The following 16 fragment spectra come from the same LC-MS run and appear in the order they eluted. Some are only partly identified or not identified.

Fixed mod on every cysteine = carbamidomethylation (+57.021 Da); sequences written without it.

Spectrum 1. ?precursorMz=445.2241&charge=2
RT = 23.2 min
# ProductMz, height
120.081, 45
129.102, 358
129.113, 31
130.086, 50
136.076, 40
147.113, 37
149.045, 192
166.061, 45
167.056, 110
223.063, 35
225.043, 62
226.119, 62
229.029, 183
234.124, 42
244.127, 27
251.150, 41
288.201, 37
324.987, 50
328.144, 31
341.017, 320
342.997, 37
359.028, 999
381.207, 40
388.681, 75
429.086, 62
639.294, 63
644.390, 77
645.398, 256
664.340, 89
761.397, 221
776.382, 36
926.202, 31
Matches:
1) QPTTWEK [45%]
Explained peaks:
- 129.102: y1-H2O
- 130.086: y1-NH3
- 147.113: y1
- 226.119: b2
- 664.340: y5
- 761.397: y6

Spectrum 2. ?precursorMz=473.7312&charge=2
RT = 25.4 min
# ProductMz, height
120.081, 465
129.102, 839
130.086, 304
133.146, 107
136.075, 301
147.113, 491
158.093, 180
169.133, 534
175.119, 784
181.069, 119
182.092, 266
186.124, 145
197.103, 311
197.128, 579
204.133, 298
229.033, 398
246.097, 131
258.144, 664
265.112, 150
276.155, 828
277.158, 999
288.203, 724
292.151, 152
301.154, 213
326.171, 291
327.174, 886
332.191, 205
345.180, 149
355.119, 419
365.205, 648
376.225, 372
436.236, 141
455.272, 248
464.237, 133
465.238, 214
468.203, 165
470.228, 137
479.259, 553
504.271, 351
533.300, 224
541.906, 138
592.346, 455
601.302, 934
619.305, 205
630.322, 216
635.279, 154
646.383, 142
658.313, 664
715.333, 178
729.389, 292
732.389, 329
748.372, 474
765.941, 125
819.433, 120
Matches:
1) GCHLFGAGK [95%]
Calculated mass: 945.4491 Da | Precursor mass error: -1.3 ppm | Taxon: Homo sapiens | Residues whose order the peaks leave open: G1-C2, G6-A7
Explained peaks:
- 120.081: imm(F)
- 129.102: y1-H2O
- 130.086: y1-NH3
- 147.113: y1
- 186.124: y2-H2O
- 204.133: y2
- 258.144: y3-NH3
- 332.191: y4
- 355.119: b3
- 365.205: y7²⁺
- 468.203: b4
- 479.259: y5
- 592.346: y6

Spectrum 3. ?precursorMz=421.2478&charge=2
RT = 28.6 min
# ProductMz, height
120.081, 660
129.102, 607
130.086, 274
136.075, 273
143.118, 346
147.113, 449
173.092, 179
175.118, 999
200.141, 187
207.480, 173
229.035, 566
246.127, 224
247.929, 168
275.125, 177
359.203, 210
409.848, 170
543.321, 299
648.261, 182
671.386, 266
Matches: no reliable match

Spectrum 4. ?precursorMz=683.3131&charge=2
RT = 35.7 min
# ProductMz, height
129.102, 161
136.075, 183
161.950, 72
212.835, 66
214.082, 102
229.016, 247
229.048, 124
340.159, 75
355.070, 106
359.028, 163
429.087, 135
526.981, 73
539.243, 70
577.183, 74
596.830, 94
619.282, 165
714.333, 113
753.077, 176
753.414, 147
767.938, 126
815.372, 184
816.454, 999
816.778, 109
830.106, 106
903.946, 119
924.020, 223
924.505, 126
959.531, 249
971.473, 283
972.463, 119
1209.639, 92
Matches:
1) GSSYGVTSTESYK [90%]
Calculated mass: 1364.6096 Da | Precursor mass error: +1.5 ppm | Taxon: Homo sapiens | Residues whose order the peaks leave open: G1-Y4, G5-V6, S8-K13
Explained peaks:
- 129.102: y1-H2O
- 136.075: imm(Y)
- 214.082: b3-H2O
- 714.333: y6
- 815.372: y7
- 971.473: y9

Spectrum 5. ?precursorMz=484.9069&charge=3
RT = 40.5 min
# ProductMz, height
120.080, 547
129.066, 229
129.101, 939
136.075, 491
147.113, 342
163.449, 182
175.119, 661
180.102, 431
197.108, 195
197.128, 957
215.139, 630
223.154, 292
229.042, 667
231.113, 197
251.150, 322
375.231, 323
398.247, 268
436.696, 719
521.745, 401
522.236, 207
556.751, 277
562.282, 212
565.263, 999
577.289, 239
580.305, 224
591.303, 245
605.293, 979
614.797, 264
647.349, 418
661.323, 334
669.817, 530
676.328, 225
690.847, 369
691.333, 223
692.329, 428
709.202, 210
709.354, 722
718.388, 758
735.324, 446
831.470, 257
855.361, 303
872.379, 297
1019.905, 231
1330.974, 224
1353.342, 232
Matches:
1) [Gln->pyro-Glu]-QIVSAVHYCHQK [99%]
Calculated mass: 1451.6980 Da | Precursor mass error: +0.6 ppm | Taxon: Homo sapiens | Residues whose order the peaks leave open: Q1-I2, A5-V6, Y8-Q11
Explained peaks:
- 129.101: y1-H2O
- 136.075: imm(Y)
- 147.113: y1
- 197.128: a2
- 436.696: y6²⁺
- 521.745: y8²⁺
- 556.751: y9-NH3²⁺
- 565.263: y9²⁺
- 614.797: y10²⁺
- 718.388: b7
- 735.324: y5
- 855.361: y6-NH3
- 872.379: y6

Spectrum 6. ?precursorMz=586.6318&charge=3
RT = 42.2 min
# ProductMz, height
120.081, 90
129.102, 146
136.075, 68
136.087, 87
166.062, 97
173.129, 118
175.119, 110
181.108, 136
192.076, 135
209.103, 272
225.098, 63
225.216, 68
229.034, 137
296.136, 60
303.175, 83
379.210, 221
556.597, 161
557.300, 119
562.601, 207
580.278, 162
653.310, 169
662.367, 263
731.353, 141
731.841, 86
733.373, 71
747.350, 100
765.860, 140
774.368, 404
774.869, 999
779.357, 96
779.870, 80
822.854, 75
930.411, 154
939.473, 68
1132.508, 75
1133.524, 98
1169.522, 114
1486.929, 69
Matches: none found

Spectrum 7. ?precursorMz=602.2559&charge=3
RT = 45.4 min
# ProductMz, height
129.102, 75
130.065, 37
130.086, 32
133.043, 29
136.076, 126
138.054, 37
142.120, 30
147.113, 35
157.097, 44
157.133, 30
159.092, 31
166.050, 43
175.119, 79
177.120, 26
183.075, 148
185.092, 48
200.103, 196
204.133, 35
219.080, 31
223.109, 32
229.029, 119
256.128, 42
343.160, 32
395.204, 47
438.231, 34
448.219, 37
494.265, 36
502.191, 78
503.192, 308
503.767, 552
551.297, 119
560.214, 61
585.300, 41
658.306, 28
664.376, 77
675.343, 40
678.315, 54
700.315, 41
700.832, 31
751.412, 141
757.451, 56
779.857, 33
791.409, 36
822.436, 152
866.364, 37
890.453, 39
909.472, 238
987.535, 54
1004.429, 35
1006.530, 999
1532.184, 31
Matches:
1) SCASPLWHCDQVCGK [75%]
Explained peaks:
- 129.102: y1-H2O
- 130.086: y1-NH3
- 133.043: imm(C(cam))
- 147.113: y1
- 159.092: imm(W)
- 204.133: y2
- 503.192: b5
- 700.315: y11²⁺

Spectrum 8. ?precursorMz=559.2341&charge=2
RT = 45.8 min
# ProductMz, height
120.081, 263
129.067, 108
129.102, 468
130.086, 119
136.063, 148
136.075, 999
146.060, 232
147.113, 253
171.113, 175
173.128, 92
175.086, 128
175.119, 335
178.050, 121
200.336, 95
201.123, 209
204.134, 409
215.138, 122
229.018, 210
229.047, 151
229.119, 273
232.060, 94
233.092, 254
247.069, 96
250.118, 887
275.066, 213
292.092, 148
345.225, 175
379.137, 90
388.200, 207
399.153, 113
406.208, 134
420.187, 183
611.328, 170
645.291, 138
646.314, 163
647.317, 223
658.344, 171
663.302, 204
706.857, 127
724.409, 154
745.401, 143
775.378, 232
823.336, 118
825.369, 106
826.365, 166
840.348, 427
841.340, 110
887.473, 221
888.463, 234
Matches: unidentified

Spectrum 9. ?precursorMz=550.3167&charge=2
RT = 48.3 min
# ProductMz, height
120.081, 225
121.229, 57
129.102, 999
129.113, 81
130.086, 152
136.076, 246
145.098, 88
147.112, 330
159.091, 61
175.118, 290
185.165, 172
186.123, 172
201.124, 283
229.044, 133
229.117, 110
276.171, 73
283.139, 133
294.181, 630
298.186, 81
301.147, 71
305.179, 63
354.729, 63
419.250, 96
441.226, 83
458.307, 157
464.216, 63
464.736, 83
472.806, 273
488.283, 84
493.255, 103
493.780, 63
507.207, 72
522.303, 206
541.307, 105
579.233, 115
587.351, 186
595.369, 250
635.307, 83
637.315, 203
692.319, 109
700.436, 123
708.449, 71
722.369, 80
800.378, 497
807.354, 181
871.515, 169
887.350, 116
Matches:
1) EVYLHAIVR [85%]
Calculated mass: 1098.6186 Da | Precursor mass error: +0.2 ppm | Taxon: Homo sapiens | Residues whose order the peaks leave open: E1-V2, A6-V8
Explained peaks:
- 129.113: imm(R)
- 136.076: imm(Y)
- 175.118: y1
- 201.124: a2
- 229.117: b2
- 298.186: y5²⁺
- 354.729: y6²⁺
- 458.307: y4
- 541.307: precursor-H2O²⁺
- 595.369: y5
- 708.449: y6
- 871.515: y7

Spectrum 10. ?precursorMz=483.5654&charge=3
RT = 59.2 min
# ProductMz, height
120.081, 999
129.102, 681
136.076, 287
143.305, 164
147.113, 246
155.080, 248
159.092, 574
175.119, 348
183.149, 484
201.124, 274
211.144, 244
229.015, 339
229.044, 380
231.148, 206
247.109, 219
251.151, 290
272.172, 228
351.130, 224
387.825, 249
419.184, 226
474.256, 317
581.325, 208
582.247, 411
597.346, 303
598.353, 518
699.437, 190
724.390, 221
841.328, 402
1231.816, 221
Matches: unknown

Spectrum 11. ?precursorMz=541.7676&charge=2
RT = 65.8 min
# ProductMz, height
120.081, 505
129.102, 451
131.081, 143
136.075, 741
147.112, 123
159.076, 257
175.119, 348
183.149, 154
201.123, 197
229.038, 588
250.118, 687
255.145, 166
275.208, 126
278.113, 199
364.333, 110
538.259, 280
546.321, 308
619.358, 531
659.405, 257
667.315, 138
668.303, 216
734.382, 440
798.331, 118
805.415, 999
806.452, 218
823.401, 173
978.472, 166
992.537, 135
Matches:
1) NYADSFLPR [85%]
Calculated mass: 1081.5193 Da | Precursor mass error: +1.3 ppm | Taxon: Homo sapiens | Residues whose order the peaks leave open: N1-Y2, S5-P8
Explained peaks:
- 120.081: imm(F)
- 136.075: imm(Y)
- 175.119: y1
- 250.118: a2
- 255.145: y2-NH3
- 278.113: b2
- 619.358: y5
- 734.382: y6
- 805.415: y7

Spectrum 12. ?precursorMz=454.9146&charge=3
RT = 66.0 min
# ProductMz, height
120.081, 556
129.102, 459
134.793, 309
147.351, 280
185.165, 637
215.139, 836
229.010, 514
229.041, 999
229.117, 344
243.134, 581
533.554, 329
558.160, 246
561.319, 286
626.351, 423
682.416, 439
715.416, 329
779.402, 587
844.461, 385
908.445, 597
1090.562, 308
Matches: none found

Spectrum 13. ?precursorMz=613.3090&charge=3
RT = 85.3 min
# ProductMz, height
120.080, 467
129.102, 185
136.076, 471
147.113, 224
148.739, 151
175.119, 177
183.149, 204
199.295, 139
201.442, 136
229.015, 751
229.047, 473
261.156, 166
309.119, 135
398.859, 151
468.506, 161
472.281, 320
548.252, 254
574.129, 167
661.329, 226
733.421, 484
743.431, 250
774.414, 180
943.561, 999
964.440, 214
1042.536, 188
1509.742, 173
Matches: no reliable match

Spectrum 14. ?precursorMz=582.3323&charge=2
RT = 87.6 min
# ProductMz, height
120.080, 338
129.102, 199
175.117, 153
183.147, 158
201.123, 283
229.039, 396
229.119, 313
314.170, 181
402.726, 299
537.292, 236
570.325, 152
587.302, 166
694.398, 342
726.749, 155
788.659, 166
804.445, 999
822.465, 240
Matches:
1) DLLQFFKPR [85%]
Calculated mass: 1162.6499 Da | Precursor mass error: +0.1 ppm | Taxon: Homo sapiens | Residues whose order the peaks leave open: D1-L2, F5-P8
Explained peaks:
- 120.080: imm(F)
- 175.117: y1
- 201.123: a2
- 229.119: b2
- 694.398: y5
- 822.465: y6

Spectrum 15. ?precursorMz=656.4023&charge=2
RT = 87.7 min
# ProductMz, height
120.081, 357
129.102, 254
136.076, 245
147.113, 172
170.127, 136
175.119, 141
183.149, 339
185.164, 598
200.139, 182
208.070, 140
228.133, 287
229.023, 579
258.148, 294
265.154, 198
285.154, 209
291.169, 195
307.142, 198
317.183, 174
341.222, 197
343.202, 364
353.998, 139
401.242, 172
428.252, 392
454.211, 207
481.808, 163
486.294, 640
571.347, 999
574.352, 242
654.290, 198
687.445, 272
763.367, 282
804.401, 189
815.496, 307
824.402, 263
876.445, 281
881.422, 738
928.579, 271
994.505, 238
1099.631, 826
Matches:
1) VLGNLQLNLLSK [95%]
Calculated mass: 1310.7922 Da | Precursor mass error: -1.6 ppm | Taxon: Homo sapiens | Residues whose order the peaks leave open: V1-L2, G3-N4, N8-S11
Explained peaks:
- 129.102: y1-H2O
- 147.113: y1
- 185.164: a2
- 285.154: int(LGN)
- 428.252: int(NLLS)
- 574.352: y5
- 687.445: y6
- 815.496: y7
- 928.579: y8
- 1099.631: y10

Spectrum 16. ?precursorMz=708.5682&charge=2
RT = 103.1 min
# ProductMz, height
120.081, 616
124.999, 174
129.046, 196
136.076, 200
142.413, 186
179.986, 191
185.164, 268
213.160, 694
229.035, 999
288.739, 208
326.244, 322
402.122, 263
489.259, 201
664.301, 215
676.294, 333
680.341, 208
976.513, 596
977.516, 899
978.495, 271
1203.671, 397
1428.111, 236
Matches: none found

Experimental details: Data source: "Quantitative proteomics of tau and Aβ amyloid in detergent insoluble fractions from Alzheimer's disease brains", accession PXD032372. This sample is of Homo sapiens origin. Proteins were digested with trypsin. Spectra were acquired by HCD fragmentation; the instrument was Orbitrap Eclipse.